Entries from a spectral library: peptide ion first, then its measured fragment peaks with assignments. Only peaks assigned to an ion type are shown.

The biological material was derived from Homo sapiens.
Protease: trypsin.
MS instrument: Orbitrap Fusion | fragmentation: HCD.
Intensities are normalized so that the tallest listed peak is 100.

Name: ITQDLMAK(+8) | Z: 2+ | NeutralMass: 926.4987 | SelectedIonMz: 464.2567
mz  Intensity  ion
137.116  13  y1-H2O
155.126  11  y1
187.144  51  a2
197.128  5  b2-H2O
201.122  11  internal DL-CO
208.153  5  y2-H2O
215.139  16  b2
226.163  29  y2
229.118  12  internal DL
230.112  10  internal TQ
244.091  10  internal QD
345.140  20  internal TQD
348.182  5  y6-H2O++
357.206  17  y3
360.158  12  internal DLM
458.224  17  b4
470.286  35  y4
488.218  5  internal QDLM
585.316  43  y5
695.368  16  y6-H2O
696.349  42  y6-NH3
713.375  54  y6
796.420  14  y7-H2O
814.422  100  y7
How sure: 99%

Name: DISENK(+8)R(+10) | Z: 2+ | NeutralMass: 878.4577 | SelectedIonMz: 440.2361
mz  Intensity  ion
185.127  9  y1
189.087  2  internal SE-CO
201.123  77  a2
217.082  2  internal SE
229.118  4  b2
251.160  1  internal NK(+8)
273.658  1  y4-H2O++
298.140  1  b3-H2O
321.238  2  y2
326.181  14  y5++
382.722  4  y6++
418.252  2  y3-NH3
435.280  12  y3
564.322  11  y4
651.354  100  y5
How sure: 99%

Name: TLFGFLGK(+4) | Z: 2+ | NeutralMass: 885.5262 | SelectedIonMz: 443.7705
mz  Intensity  ion
120.081  24  imm. F
133.127  4  y1-H2O
134.110  1  y1-NH3
151.137  3  y1
177.101  2  internal FG-CO
187.144  100  a2
190.149  3  y2-H2O
205.097  5  internal FG
208.160  18  y2
215.139  9  b2
233.165  3  internal LF-CO
261.160  2  internal LF
318.182  3  internal LFG
321.243  15  y3
352.166  20  internal FGF
375.206  3  internal GFLG
465.249  2  internal LFGF
468.315  4  y4
525.333  16  y5
672.402  37  y6
785.492  2  y7
How sure: 99%